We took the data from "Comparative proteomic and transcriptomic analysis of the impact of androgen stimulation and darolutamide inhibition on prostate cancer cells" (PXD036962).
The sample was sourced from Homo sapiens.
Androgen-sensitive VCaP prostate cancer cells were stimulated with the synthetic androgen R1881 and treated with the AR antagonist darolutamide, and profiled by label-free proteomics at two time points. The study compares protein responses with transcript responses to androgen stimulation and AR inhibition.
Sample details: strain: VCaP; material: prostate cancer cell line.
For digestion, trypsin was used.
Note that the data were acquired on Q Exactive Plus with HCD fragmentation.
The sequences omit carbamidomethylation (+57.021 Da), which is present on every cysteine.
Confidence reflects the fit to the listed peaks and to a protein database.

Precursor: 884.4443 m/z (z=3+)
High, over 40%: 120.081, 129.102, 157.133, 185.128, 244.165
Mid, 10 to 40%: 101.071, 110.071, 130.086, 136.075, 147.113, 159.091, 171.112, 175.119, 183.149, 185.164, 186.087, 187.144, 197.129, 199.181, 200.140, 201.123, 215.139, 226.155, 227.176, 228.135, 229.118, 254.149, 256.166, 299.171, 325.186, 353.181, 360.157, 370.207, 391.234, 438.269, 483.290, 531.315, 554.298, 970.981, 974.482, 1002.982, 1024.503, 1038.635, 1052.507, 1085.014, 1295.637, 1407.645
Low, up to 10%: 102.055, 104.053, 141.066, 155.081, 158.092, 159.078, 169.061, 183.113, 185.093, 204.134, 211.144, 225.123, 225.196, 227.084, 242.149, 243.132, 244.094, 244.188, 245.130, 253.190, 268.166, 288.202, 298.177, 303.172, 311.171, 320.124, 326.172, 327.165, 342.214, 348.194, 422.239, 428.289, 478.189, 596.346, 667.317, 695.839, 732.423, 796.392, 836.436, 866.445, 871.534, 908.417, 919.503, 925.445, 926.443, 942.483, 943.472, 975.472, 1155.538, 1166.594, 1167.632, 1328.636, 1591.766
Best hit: AIANLYGPLM[Oxidation]ALN[Deamidated]HMVQQDYFPK
Estimated probability: 0.95
Modifications: oxidation on M10 and deamidation on N13; Precursor error: +7.0 ppm; Intensity explained: 59%; Bonds covered: 14 of 22; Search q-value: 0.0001; From protein: Ran GTPase-activating protein 1 (RANGAP1, P46060); Location: 531-553; Residues the ladder does not order: A1-I2, Y6-P8, L9-M10, A11-L12, N13-H14, Q17-D19
Annotated peaks:
* 101.07 = immonium Q
* 104.05 = immonium M
* 110.07 = immonium H
* 120.08 = immonium F
* 129.10 = y1-H2O
* 130.09 = y1-NH3
* 136.08 = immonium Y
* 147.11 = y1
* 155.08 = int(GP)
* 157.13 = a2
* 158.09 = int(AN-CO)
* 183.15 = int(PL-CO)
* 185.13 = b2
* 186.09 = int(AN)
* 200.14 = int(NL-CO)
* 201.12 = int(LN[Deamidated]-CO)
* 211.14 = int(PL)
* 226.16 = y2-H2O
* 228.14 = int(NL)
* 229.12 = int(LN[Deamidated])
* 244.09 = int(QD)
* 244.17 = y2
* 245.13 = int(FP)
* 256.17 = b3
* 268.17 = int(GPL)
* 299.17 = int(IAN)
* 342.21 = a4
* 353.18 = b4-NH3
* 370.21 = b4
* 391.23 = y3
* 483.29 = b5
* 554.30 = y4
* 796.39 = y13^2
* 908.42 = y7-NH3
* 925.45 = y7
* 926.44 = y15^2
* 1024.50 = y8
* 1085.01 = y18^2
* 1155.54 = y9
* 1407.65 = y11
* 1591.77 = y13